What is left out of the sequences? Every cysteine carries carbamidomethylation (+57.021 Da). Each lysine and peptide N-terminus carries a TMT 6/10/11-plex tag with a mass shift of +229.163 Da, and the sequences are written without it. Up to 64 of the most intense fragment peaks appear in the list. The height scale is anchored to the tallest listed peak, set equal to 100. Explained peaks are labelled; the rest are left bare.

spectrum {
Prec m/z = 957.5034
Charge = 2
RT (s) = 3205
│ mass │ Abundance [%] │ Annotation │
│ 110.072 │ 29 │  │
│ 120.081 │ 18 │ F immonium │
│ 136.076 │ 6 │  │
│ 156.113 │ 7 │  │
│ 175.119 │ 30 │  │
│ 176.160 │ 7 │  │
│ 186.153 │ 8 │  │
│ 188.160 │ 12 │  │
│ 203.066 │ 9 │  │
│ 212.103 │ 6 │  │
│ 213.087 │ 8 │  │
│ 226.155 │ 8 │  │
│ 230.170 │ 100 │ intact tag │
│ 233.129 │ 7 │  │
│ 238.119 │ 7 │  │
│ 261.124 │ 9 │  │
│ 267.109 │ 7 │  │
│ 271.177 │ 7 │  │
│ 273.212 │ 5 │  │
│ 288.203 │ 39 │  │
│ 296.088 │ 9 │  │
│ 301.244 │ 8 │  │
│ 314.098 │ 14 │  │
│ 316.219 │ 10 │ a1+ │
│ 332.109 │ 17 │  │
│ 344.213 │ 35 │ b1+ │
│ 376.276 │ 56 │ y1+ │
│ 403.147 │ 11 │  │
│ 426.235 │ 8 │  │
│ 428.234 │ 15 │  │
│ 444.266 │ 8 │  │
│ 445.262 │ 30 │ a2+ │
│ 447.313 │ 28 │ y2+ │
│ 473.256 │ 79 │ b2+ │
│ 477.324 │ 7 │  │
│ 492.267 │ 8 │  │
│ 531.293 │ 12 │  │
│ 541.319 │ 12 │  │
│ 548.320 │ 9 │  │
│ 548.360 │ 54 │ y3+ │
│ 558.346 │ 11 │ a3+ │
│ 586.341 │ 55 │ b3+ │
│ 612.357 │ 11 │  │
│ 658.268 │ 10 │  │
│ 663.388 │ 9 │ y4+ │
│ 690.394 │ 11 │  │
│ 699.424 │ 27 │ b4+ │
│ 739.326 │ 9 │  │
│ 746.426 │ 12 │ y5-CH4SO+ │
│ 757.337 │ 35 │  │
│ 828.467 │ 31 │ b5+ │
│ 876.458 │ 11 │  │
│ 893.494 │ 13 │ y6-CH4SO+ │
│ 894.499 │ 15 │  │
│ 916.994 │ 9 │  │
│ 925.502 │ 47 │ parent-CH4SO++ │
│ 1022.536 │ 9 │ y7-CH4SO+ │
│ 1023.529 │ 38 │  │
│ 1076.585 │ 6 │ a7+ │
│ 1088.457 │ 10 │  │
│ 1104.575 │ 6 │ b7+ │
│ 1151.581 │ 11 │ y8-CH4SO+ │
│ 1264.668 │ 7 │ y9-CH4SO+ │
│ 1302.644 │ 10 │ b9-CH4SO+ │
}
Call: NELLEEFM[+15.9949]DTAK
Reliability: high, 99%
Mods: oxidation on M8; Molecular formula: C78[13C]8H138N16[15N]2O28S; Mass error: +3.4 ppm; Bond coverage: 10 of 11; From protein: Small ribosomal subunit protein mS39 (Ptcd3, Q14C51); Protein positions: 608-619; Species: Mus musculus

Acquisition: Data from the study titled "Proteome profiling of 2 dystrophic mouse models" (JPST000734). Origin (species): Mus musculus. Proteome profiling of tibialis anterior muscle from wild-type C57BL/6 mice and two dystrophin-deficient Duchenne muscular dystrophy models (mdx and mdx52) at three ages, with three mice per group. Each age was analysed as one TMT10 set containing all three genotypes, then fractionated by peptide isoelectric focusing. Sample details: strain: C57BL/6 background; material: tibialis anterior muscle; health: mixed: healthy and Duchenne muscular dystrophy models; multiplexed genotypes: wild type, mdx, mdx52 (3 mice each); fraction: IEF fraction 18. The digesting enzyme was trypsin. Measured on Q Exactive (HCD).